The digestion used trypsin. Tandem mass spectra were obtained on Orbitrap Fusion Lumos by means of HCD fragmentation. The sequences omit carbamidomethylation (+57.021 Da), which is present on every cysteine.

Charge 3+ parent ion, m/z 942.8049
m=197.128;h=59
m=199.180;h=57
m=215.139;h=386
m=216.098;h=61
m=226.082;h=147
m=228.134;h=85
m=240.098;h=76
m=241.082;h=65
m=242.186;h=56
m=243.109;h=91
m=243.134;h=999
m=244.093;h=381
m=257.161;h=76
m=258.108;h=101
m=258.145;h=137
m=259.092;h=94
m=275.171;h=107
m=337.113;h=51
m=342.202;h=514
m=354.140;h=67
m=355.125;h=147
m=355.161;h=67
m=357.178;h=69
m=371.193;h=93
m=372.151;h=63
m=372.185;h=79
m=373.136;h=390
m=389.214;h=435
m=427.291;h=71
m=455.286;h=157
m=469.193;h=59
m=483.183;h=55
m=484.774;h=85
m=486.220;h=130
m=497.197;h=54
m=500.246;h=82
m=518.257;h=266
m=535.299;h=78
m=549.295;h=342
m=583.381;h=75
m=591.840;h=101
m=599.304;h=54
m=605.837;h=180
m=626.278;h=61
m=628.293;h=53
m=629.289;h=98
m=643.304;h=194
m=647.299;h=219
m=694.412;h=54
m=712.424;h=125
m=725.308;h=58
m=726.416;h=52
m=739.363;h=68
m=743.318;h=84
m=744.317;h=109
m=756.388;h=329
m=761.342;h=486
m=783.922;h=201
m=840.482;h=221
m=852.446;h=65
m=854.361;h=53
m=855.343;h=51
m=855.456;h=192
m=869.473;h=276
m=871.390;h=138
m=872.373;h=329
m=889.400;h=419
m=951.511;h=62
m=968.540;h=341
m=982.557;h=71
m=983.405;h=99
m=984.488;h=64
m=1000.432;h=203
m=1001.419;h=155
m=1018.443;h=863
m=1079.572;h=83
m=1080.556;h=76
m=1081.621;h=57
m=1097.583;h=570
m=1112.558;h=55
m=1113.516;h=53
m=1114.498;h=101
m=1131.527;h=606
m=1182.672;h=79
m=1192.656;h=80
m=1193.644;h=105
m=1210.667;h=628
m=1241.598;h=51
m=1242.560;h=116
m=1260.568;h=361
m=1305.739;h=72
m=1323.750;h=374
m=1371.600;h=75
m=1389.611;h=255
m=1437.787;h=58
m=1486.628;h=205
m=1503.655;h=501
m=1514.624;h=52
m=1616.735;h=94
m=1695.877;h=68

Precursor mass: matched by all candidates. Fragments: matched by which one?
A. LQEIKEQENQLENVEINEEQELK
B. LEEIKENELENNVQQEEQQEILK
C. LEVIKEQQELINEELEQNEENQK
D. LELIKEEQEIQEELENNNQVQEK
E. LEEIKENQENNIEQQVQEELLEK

Candidate C: LEVIKEQQELINEELEQNEENQK. Compare the matched b and y ions: 4 for A, 1 for B, 28 for C, 2 for D and 2 for E.

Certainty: firm
Peaks accounted for: y2 275.17; y3 389.21; y4 518.26; y5 647.30; y6 761.34; y7 889.40; y8 1018.44; y9 1131.53; y10 1260.57; y11 1389.61; y12 1503.66; y13 1616.74; b2 243.13; b3 342.20; b4 455.29; b5 583.38; b6 712.42; b7 840.48; b8 968.54; b8++ 484.77; b9 1097.58; b9++ 549.30; b10 1210.67; b10++ 605.84; b11 1323.75; b12 1437.79; b13++ 783.92; b14 1695.88; y2-H2O 257.16; y2-NH3 258.15; y3-NH3 372.19; y4-H2O 500.25; y5-H2O 629.29; y6-NH3 744.32; y7-H2O 871.39; y7-NH3 872.37; y8-H2O 1000.43; y8-NH3 1001.42; y9-H2O 1113.52; y9-NH3 1114.50; y10-H2O 1242.56; y11-H2O 1371.60; y12-NH3 1486.63; b6-H2O 694.41; b8-NH3 951.51; b9-H2O 1079.57; b9-NH3 1080.56; b10-H2O 1192.66; b10-NH3 1193.64; b11-H2O 1305.74; a2 215.14; a4 427.29; a10 1182.67; internal NE-CO 216.10; internal NE-H2O 226.08; internal IN 228.13; internal EQ-H2O 240.10; internal EE-H2O 241.08; internal IK 242.19; internal QN 243.11; internal NE 244.09; internal EQ 258.11; internal EE 259.09; internal EQN-H2O 354.14; internal NEE-H2O 355.13; internal INE 357.18; internal QEL 371.19; internal EQN 372.15; internal NEE 373.14; internal INEE 486.22